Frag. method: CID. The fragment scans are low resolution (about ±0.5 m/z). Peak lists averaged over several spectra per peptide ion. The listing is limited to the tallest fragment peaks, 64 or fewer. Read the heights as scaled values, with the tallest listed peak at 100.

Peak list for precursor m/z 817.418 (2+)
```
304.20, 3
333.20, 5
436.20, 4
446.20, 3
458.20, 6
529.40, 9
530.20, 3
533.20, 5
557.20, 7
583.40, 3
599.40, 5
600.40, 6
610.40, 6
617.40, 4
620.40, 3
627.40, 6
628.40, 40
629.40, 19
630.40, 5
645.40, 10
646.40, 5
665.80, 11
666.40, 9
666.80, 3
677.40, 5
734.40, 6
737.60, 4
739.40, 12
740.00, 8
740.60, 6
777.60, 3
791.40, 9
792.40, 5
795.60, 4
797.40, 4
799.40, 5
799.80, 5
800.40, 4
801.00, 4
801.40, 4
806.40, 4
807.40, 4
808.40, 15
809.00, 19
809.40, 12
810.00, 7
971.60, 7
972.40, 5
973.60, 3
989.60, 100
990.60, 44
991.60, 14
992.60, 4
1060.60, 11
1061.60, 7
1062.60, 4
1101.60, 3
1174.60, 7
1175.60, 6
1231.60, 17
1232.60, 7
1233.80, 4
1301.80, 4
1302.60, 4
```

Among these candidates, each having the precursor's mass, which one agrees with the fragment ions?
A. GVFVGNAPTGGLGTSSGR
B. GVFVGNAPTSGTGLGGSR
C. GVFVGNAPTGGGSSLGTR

Answer: C (GVFVGNAPTGGGSSLGTR). Tally of matched b and y ions: 11 for A, 9 for B and 17 for C.

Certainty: 99%
Fragment assignments: 333.20 y(3) +GTR, 533.20 y(5) +SL, 620.40 y(6) +S, 677.40 y(7) +G, 734.40 y(8) +G, 791.40 y(9) +G, 989.60 y(11) +PT, 1060.60 y(12) +A, 1174.60 y(13) +N, 1231.60 y(14) +G, 665.80 y(15)^2 +V, 739.40 y(16)^2 +F, 304.20 b(3) +GVF, 645.40 b(7), 1101.60 b(13), 1301.80 b(15) +SL, 971.60 y(11)-H2O, 627.40 b(7)-H2O, 628.40 b(7)-NH3, 617.40 a(7), 808.40 prec-H2O^2, 629.40 b(7)-NH3 M+1, 646.40 b(7) M+1, 792.40 y(9) M+1, 972.40 y(11)-H2O M+1, 990.60 y(11) M+1, 1061.60 y(12) M+1, 1175.60 y(13) M+1, 1232.60 y(14) M+1